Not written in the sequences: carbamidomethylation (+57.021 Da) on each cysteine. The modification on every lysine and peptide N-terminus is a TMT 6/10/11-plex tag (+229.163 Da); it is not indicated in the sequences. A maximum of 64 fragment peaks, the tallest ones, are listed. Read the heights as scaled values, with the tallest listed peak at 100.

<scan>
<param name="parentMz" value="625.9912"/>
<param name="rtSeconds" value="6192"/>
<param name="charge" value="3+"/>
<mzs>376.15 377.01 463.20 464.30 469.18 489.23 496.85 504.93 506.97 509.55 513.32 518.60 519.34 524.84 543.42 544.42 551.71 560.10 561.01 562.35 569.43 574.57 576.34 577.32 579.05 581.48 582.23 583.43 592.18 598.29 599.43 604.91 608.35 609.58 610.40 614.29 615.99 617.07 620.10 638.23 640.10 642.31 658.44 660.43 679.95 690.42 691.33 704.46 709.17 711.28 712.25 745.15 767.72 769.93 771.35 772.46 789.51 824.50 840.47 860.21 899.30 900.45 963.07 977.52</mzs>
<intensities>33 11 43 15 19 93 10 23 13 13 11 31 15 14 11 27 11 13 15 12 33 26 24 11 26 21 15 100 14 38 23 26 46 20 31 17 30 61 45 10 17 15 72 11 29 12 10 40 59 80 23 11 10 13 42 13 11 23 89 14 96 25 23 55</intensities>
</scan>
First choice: LWELQHEIEMYR
Est. probability: 0.99
Alternative assignments: none
Mods: only the fixed ones
Calculated mass: 1874.9552 Da
Mass error: -1.8 ppm
Explained intensity: 40%
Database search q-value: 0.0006
Protein: Fatty-acid amide hydrolase 1 (Faah, O08914)
Protein positions: 444-455
Organism: Mus musculus
Precursor neutral mass: 1874.952 Da
Residues the ladder does not order: L1-E3, Y11-R12
Assigned peaks: 469.18: y3 | 489.23: y7^2 | 583.43: b7^2 | 598.29: y4 | 620.10: parent-H2O^3 | 640.10: b8^2 | 658.44: b3 | 704.46: b9^2 | 711.28: y5 | 712.25: y5+i | 769.93: b10^2 | 771.35: b4 | 772.46: b4+i | 840.47: y6 | 977.52: y7

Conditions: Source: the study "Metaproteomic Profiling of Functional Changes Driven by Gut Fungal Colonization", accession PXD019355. Taxon: Mus musculus. Sample details: material: jejunal tissue. The digest was prepared with trypsin. The spectra come from Orbitrap Fusion Lumos, and fragmentation was by CID. MS2 resolution: low (0.5 m/z tolerance).